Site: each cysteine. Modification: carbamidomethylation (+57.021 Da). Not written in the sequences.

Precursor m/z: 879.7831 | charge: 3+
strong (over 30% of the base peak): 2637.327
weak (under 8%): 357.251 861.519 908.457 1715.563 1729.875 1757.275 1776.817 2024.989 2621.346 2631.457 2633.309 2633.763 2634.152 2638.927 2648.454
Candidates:
1) SIRPETHSPGM(ox)FSWFPIFFPIK, less likely, 35%
2) SIRPETHSP(ox)GMFSWFPIFFPIK, less likely, 25%
3) other, about even, 40%
Observed mass: 2636.327 Da
Fragment ions, assuming the first:
y3: 357.251
y7: 861.519
b8: 908.457
y14: 1729.875
b15: 1776.817
p: 2637.327

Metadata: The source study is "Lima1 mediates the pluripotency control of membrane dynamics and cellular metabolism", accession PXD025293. The sample material stems from Mus musculus. Experimental condition: treatment: proximity-dependent biotinylation of Lima1 interactors; extract: anti-biotin antibody enrichment of biotinylated peptides. The proteins had been digested by trypsin. Recorded on timsTOF Pro. The software merged each recognised isotope cluster into one peak at charge 1.